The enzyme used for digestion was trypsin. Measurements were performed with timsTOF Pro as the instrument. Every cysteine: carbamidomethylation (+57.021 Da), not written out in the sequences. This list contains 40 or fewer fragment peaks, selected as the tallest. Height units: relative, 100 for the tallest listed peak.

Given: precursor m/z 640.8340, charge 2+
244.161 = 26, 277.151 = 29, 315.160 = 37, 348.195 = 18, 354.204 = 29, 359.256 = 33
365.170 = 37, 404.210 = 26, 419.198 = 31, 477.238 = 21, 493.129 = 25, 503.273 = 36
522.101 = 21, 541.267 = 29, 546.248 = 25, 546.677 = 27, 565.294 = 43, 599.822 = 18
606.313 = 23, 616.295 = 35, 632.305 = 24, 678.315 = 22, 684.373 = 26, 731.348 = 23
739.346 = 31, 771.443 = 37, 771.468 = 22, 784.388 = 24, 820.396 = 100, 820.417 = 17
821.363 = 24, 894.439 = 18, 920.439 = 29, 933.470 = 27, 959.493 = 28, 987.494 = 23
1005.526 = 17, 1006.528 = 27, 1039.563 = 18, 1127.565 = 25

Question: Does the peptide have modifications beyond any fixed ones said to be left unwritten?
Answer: No.

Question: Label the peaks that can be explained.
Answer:
404.21  y3 +QEK
503.27  y4 +V
820.40  y7 +SET
933.47  y8 +I
277.15  b2 +YL
348.20  b3 +A
1005.53  b9
987.49  y9-NH3

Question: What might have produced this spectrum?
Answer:
1. YLAISETVQEK [99%]

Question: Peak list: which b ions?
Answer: b2, b3 and b9.